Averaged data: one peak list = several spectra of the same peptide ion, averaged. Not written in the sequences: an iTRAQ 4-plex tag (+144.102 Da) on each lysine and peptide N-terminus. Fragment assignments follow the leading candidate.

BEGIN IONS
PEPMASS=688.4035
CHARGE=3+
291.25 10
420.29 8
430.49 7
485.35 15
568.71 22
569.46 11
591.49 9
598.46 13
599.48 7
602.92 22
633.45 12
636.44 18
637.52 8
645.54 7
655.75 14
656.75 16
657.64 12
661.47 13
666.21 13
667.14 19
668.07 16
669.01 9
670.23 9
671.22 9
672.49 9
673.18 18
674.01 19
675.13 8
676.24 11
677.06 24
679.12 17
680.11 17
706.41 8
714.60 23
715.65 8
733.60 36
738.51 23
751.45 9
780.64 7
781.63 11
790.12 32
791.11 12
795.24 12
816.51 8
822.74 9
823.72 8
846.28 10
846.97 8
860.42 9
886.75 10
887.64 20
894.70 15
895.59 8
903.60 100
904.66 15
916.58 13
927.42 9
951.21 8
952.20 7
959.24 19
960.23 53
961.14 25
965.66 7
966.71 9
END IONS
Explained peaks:
  291.25 y1
  420.29 y2
  485.35 b3
  598.46 b4
  633.45 y8^2
  636.44 y4
  637.52 y4 iso1
  714.60 b10^2
  733.60 y10^2
  751.45 y5
  780.64 b6-H2O
  790.12 y11^2
  822.74 b12^2
  846.97 y12^2
  903.60 y13^2
Call: INLLSLELKDSEEK (prob. 99%)
Modifications: only the fixed ones
Elemental formula: C83[13C]9H159N20[15N]3O29
Explained intensity: 32%
From protein: MAR-binding filament-like protein 1 (MFP1, Q9LW85)
Order taken from the database: S5-L6, E7-K9, S11-E12

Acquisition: Sample origin: Arabidopsis thaliana. Fragment ions were generated by CID. Fragment m/z values are accurate only to about 0.5.